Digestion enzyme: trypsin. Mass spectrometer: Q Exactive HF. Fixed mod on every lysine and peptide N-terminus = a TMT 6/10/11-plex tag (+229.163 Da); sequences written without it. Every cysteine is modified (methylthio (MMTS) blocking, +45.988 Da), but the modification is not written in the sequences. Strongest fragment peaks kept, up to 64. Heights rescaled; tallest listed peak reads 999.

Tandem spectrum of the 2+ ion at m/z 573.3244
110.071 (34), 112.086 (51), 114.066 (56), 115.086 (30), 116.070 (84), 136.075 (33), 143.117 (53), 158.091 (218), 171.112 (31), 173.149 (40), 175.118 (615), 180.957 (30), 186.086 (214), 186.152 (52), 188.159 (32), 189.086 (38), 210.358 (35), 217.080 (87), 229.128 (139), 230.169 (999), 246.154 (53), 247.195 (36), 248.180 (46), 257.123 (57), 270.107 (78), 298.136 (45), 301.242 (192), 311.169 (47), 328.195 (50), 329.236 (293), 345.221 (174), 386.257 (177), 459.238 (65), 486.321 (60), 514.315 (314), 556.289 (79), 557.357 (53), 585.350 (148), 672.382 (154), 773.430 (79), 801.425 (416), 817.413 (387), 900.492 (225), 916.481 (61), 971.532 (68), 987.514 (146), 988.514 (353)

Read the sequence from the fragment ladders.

Precursor neutral mass is 1144.634 Da (m/z 573.3244, charge state 2+).

y series, C-terminal residue first, counted from water plus a proton (19.018):
y1 175.118: +156.100 = R
y2 246.154: +71.036 = A
y3 345.221: +99.067 = V
y ion 817.413: +472.192 = a gap, not read here
Final y -> MH+: 328.23 = V with the terminal +229.16

b series, read from the N-terminus, beginning at a proton (1.007):
b1 329.236: +328.229 = V with the terminal +229.16
b2 386.257: +57.021 = G
b3 514.315: +128.058 = Q
b4 585.350: +71.035 = A
b5 672.382: +87.032 = S
b6 801.425: +129.043 = E
b7 900.492: +99.067 = V
b8 971.532: +71.040 = A
MH+ less water exceeds the last b ion by 156.10, corresponding to R

Match = VGQASEVAR, mass (calc.) = 1144.640 Da.

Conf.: 99%
Fragment assignments:
230.17 → whole tag
175.12 → y1
801.43 → b6
817.41 → y8
514.32 → b3
329.24 → b1
900.49 → b7
158.09 → y1-NH3
186.09 → internal GQ
301.24 → a1
386.26 → b2
345.22 → y3
672.38 → b5
585.35 → b4
229.13 → y2-NH3
217.08 → internal SE
773.43 → a6
971.53 → b8
486.32 → a3
257.12 → internal GQA
143.12 → internal VA-CO
557.36 → a4
246.15 → y2
112.09 → R-NH3 immonium
328.20 → y3-NH3
189.09 → internal SE-CO
171.11 → internal VA